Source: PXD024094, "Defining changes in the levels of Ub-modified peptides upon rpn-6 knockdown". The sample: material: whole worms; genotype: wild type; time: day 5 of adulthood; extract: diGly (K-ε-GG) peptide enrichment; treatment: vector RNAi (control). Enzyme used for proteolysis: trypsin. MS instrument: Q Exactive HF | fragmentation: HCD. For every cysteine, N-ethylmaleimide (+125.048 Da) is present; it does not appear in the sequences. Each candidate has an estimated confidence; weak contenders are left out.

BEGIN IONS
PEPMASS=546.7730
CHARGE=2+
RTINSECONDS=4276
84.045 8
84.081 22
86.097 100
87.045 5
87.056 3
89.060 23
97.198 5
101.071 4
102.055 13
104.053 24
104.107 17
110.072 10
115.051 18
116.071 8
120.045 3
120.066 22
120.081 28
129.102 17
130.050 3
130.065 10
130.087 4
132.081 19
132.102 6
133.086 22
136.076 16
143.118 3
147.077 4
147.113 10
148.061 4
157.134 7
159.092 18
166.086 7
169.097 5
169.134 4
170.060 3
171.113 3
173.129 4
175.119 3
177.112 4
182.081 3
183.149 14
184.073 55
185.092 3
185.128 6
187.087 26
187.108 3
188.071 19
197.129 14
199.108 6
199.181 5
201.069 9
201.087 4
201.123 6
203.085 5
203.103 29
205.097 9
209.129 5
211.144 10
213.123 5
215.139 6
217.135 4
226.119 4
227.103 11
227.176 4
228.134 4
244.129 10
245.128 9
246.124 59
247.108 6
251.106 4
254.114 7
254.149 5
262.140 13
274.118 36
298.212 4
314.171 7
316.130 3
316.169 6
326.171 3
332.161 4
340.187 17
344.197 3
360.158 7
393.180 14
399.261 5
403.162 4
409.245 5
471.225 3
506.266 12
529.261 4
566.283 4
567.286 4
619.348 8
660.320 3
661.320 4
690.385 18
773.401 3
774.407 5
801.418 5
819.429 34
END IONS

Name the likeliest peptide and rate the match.
SWEALLMDK (near certain)

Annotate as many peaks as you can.
immonium E-H2O = 84.045, immonium K-NH3 = 84.081, immonium L/I = 86.097, immonium E = 102.055, immonium M = 104.053, y1-H2O = 129.102, y1-NH3 = 130.087, y1 = 147.113, immonium W = 159.092, y2-H2O = 244.129, a2 = 246.124, y2 = 262.140, b2 = 274.118, int ALL = 298.212, int EAL = 314.171, int LMD = 360.158, y3 = 393.180, b3 = 403.162, y4 = 506.266, y5 = 619.348, y6 = 690.385, y7-H2O = 801.418, y7 = 819.429

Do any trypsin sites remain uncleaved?
No.

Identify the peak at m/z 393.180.
For m/z 393.180, the assignment is y3: the last 3 residues (MDK), charge 1+.